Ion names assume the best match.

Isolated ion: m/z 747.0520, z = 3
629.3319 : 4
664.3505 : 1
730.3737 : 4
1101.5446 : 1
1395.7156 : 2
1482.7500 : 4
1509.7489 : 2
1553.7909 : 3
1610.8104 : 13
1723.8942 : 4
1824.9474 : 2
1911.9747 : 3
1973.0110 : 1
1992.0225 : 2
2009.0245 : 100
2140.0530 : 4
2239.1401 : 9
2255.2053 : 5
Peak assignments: 730.3737 (y8) | 1395.7156 (y15) | 1482.7500 (y16) | 1553.7909 (y17) | 1610.8104 (y18) | 1723.8942 (y19) | 1824.9474 (y20) | 1911.9747 (y21) | 2009.0245 (y22) | 2140.0530 (y23) | 629.3319 (b6) | 2239.1401 (precursor)
Possible sequences:
#1 VMPSTLGASPAKPNSAPSGPSSAK, good
Matched intensity: 92%
Protein's organism: Mus musculus
Cleavage: one end was not made by the enzyme

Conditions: Sample from Mus musculus. Proteins were subjected to digestion with trypsin. The instrument was timsTOF Pro 2. Note that fragments of known charge are reported as if singly charged.